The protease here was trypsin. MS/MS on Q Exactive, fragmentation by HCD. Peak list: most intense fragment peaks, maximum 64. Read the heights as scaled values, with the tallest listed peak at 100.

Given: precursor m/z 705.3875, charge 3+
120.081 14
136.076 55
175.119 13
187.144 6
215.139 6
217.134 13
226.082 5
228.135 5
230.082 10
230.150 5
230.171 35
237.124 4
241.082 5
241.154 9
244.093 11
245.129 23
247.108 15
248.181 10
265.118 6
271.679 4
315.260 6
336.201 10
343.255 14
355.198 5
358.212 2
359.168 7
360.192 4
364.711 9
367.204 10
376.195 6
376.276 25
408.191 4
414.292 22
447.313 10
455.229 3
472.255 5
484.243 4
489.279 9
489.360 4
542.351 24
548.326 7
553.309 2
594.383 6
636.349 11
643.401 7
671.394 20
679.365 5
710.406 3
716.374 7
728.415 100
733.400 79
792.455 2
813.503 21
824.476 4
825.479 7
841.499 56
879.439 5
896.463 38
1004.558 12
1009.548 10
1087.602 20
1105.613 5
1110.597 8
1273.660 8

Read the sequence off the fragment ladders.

For the precursor at m/z 705.3875 in charge state 3+, the neutral mass is 2113.141 Da.

y ladder, read from the C-terminal end, beginning with water plus a proton (19.018):
y1 175.119: +156.101 = R
y3 376.195: +201.076 = maybe N + S; order not shown
y4 489.279: +113.084 = L/I
y5 636.349: +147.070 = F
y6 733.400: +97.051 = P
y7 896.463: +163.063 = Y
y8 1009.548: +113.085 = L/I
y9 1110.597: +101.049 = T
y10 1273.660: +163.063 = Y
What is left from the last y ion to MH+: 840.49 = a gap (residues unknown)

b series, read from the N-terminus, beginning at a proton (1.007):
b1 343.255: +342.248 = L/I with the terminal +229.16
b2 414.292: +71.037 = A
b3 542.351: +128.059 = Q
b4 671.394: +129.043 = E
b5 728.415: +57.021 = G
b6 841.499: +113.084 = L/I
b7 1004.558: +163.059 = Y
b8 1105.613: +101.055 = T

Putting the steps together: [TMT6plex]-LAQEGLYTLYPFL<201.076>R. This is not a full sequence. L stands for leucine or isoleucine, which have the same mass.

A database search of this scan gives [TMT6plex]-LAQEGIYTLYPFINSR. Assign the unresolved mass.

The gap of 201.076 is NS, calculated 201.075.
The whole peptide comes to 2113.141 Da, against 2113.141 measured.

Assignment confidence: confident
Ion assignments: Imm-F = 120.08 | Imm-Y = 136.08 | y1 = 175.12 | internal TL-28 = 187.14 | internal TL = 215.14 | internal PF-28 = 217.13 | internal IN = 228.14 | tag ion = 230.17 | internal YT-28 = 237.12 | internal PF = 245.13 | internal YT-18 = 247.11 | internal YT = 265.12 | a1 = 315.26 | b1 = 343.26 | internal PFI = 358.21 | y3-17 = 359.17 | y6^2 = 367.20 | y3 = 376.20 | internal YPF = 408.19 | b2 = 414.29 | y4-17 = 472.26 | y4 = 489.28 | b3 = 542.35 | y5 = 636.35 | a4 = 643.40 | b4 = 671.39 | b5-18 = 710.41 | y6-17 = 716.37 | b5 = 728.42 | y6 = 733.40 | a6 = 813.50 | b6-17 = 824.48 | b6 = 841.50 | y7-17 = 879.44 | y7 = 896.46 | b7 = 1004.56 | y8 = 1009.55 | b8-18 = 1087.60 | b8 = 1105.61 | y9 = 1110.60 | y10 = 1273.66